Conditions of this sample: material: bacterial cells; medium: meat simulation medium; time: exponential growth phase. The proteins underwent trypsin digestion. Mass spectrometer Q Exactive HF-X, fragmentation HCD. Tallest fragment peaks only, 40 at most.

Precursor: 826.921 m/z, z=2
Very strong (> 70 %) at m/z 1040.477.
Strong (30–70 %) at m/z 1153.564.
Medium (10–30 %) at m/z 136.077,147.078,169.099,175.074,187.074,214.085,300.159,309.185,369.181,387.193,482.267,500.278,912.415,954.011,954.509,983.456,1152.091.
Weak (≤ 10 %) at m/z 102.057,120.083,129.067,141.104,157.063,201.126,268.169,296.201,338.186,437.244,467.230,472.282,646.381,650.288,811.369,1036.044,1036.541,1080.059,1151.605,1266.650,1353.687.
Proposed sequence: GEISLIGATTQDEYR [very high]
Mods: none; Monoisotopic mass: 1651.8053 Da; Neutral mass: 1651.827 Da; Order not fixed by the main ion series: G1-E2, T10-D12, Y14-R15
Fragment annotation: 338.186: y2, 467.230: y3, 811.369: y6, 912.415: y7, 983.456: y8, 1040.477: y9, 1153.564: y10, 1266.650: y11, 1353.687: y12, 187.074: b2, 300.159: b3, 387.193: b4, 500.278: b5, 369.181: b4-H2O, 482.267: b5-H2O, 472.282: a5, 129.067: internal GA, 201.126: internal IS, 102.057: E immonium, 136.077: Y immonium